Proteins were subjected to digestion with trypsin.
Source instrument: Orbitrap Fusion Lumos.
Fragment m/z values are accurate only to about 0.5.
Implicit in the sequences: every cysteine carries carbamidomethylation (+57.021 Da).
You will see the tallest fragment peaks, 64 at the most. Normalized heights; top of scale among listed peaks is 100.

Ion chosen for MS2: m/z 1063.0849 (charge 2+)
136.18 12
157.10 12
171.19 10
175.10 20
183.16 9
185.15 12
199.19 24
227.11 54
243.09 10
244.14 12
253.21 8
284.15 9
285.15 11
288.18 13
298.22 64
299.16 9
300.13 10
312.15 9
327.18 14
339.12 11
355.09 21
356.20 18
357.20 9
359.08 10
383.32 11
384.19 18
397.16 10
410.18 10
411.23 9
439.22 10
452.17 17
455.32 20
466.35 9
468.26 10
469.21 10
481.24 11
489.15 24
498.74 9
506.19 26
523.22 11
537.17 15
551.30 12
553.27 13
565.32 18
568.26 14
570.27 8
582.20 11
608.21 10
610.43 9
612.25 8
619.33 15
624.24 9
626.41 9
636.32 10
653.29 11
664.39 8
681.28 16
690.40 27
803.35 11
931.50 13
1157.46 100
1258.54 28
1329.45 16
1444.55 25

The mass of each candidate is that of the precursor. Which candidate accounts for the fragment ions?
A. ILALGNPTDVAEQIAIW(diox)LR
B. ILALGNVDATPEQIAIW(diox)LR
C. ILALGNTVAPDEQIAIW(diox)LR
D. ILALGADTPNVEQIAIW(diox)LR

Answer: B
Matched b and y ion counts: 12 for A, 17 for B, 12 for C and 11 for D.

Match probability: 90%
Identified fragments:
m/z 1157.46: y9
m/z 298.22: b3
m/z 227.11: b2
m/z 1258.54: y10
m/z 690.40: y5
m/z 506.19: y3
m/z 1444.55: y12
m/z 199.19: a2
m/z 489.15: y3-NH3
m/z 175.10: y1
m/z 565.32: b6-NH3
m/z 1329.45: y11
m/z 681.28: b7
m/z 619.33: y4
m/z 288.18: y2
m/z 931.50: y7
m/z 157.10: y1-H2O
m/z 582.20: b6
m/z 803.35: y6
m/z 653.29: a7
m/z 383.32: a4
m/z 468.26: b5
m/z 664.39: b7-NH3